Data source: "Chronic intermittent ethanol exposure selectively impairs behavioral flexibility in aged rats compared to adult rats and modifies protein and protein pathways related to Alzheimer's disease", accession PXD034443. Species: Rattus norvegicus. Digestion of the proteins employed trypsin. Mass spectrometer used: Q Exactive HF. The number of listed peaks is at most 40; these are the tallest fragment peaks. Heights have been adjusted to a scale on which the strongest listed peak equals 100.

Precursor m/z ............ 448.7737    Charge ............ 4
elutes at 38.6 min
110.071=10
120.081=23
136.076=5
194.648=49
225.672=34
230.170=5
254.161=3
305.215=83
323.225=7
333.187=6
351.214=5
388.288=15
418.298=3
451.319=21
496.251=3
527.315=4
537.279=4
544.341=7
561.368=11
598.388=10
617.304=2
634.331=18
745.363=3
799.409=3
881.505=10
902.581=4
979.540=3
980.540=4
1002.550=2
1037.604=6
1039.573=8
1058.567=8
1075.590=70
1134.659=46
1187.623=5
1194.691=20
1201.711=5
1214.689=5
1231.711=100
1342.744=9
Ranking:
1. [TMTpro]-KQPPRPADFK[TMTpro]: 85%
2. other: 15%
Mods: a TMTpro tag on the N-terminus and a TMTpro tag on K10
Theoretical neutral mass: 1791.0652 Da
Mass error: +0.3 ppm
Share of listed intensity explained: 60%
Species: Rattus norvegicus
Order taken from the database: K1-Q2, P6-D8
Labelled peaks: 120.081 immonium F | 254.161 int PR | 305.215 intact tag | 351.214 int PPR | 451.319 y1 | 537.279 int PRPAD | 544.341 b2-17 | 561.368 b2 | 598.388 y2 | 634.331 int PPRPAD | 881.505 y5 | 1037.604 y6 | 1134.659 y7 | 1194.691 b8 | 1214.689 y8-17 | 1231.711 y8 | 1342.744 y9-17